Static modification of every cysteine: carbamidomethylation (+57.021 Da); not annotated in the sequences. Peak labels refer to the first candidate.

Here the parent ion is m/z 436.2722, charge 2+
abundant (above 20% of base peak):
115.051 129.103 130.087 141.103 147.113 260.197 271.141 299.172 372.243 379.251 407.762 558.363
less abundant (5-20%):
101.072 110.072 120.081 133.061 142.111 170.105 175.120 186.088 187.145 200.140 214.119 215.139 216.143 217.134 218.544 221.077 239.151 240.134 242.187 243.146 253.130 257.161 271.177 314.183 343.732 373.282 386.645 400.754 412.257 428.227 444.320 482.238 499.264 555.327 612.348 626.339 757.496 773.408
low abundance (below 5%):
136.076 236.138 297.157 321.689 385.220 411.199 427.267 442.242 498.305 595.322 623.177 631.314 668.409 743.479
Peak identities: 129.10 -> y1-H2O | 130.09 -> y1-NH3 | 147.11 -> y1 | 242.19 -> y2-H2O | 260.20 -> y2 | 297.16 -> b2-NH3 | 299.17 -> internal NAI | 314.18 -> b2 | 373.28 -> y3 | 400.75 -> y6++ | 411.20 -> b3-NH3 | 412.26 -> internal NAII | 427.27 -> prec-H2O++ | 428.23 -> b3 | 444.32 -> y4 | 482.24 -> b4-NH3 | 499.26 -> b4 | 558.36 -> y5 | 595.32 -> b5-NH3 | 612.35 -> b5
Peptide call: AK[+114.0429]NAIIK - 99%
Modified residues: a diglycine remnant of ubiquitin on K2 | Elemental formula: C38H70N12O11 | Monoisotopic mass: 870.5287 Da | Precursor mass error: +1.3 ppm | Cleavages seen: 6 of 6 | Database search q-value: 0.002 | Protein's organism: Homo sapiens

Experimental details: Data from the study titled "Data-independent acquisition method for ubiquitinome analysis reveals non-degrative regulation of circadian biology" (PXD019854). The material is from Homo sapiens. Proteins were subjected to digestion with trypsin. Instrument and fragmentation method: Q Exactive, HCD.